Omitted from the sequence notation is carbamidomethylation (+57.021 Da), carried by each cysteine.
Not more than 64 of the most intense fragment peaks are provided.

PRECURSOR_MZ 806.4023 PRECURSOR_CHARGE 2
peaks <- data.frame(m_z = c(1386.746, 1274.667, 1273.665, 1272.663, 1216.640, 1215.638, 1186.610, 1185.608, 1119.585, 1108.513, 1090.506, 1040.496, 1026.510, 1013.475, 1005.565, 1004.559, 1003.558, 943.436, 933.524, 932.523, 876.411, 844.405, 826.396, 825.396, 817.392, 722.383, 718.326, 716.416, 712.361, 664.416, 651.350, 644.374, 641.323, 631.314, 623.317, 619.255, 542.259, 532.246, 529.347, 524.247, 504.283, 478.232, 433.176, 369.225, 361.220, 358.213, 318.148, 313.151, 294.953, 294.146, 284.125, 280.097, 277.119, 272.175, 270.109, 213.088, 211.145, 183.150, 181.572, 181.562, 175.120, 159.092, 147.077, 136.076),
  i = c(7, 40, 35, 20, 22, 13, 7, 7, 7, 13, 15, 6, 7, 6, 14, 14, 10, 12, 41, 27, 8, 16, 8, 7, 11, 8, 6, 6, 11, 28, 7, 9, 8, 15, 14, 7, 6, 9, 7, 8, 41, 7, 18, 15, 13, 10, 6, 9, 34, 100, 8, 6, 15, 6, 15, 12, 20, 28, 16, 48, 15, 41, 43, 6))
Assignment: VVDM[Oxidation]K[Acetyl]WGSFPIFQ, secure
Mods: oxidation on M4 and acetylation on K5 | Molecular formula: C77H110N16O20S | Share of listed intensity explained: 34% | Cleavages seen: 6 of 12 | Source protein: Aldehyde reductase YPR1 (YPR1, Q12458) | Organism: Saccharomyces cerevisiae | Observed mass: 1610.790 Da | Stretches of unproven order: V1-K5, G7-S8, P10-I11
Identified fragments: y2 = 294.146, y1 = 147.077, immonium W = 159.092, y4 = 504.283, int DM[Oxidation]K[Acetyl] = 433.176, b5 = 631.314, y2-NH3 = 277.119, b9-H2O = 1090.506, b9 = 1108.513, b8-H2O = 943.436, b6 = 817.392, int FPI = 358.213, int VDM[Oxidation]K[Acetyl] = 532.246, y5 = 651.350, int DM[Oxidation]K[Acetyl]W = 619.255

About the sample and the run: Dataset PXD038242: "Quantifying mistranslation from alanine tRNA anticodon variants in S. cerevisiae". The material is from Saccharomyces cerevisiae. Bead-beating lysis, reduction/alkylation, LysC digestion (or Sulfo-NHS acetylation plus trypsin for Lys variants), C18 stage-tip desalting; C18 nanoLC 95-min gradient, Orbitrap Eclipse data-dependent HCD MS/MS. Recorded for this sample: material: cells; medium: medium lacking leucine and uracil. Cleaved with trypsin. The fragmentation method was HCD, and the measurements were made on Orbitrap Eclipse.